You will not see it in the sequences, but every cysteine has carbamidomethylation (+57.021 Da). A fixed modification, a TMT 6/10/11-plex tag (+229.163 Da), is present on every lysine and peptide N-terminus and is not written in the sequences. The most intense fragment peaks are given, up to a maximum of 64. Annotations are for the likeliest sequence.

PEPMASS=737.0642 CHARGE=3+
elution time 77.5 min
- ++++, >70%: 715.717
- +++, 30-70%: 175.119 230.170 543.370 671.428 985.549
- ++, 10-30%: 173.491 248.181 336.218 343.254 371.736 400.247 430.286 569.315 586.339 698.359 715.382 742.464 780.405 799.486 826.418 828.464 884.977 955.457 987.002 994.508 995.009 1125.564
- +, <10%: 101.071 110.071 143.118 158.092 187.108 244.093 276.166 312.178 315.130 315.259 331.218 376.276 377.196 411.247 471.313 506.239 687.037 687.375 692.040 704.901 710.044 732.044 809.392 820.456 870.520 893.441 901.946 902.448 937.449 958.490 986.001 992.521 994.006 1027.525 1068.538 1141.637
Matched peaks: 175.119 y1, 312.178 y2, 411.247 y3, 569.315 y5, 698.359 y6, 826.418 y7, 955.457 y8, 1068.538 y9, 1125.564 y10, 331.218 b1, 430.286 b2, 543.370 b3, 671.428 b4, 742.464 b5, 799.486 b6, 870.520 b7, 985.549 b8, 1141.637 b10, 158.092 y1-17, 809.392 y7-17, 937.449 y8-18, 244.093 internal GAD, 315.130 internal QEG, 101.071 Q immonium, 110.071 H immonium, 230.170 tag ion
First choice: TVLQAGADVGIEQEGTVHR
Reliability: high, 99%
Not ruled out: none close
Formula: C91[13C]4H158N27[15N]O32; Error: +0.3 ppm; Matched intensity: 47%; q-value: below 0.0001; Precursor neutral mass: 2208.171 Da; Residues the ladder does not order: G15-T16

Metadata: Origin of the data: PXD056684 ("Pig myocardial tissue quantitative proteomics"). The analysed material came from Sus scrofa domesticus. The study asks how low cumulative doses of doxorubicin affect the myocardium of pigs with pre-existing left ventricular pressure overload from aortic banding. Sixteen pigs were split into control, doxorubicin, banding and banding plus doxorubicin groups, and the heart tissue was analysed by TMT10plex quantitative proteomics, with groups mixed within each multiplex run. Experimental condition: strain: Large White; material: myocardial tissue. Enzyme used for proteolysis: trypsin. Precursors were fragmented using HCD; instrument: Orbitrap Fusion.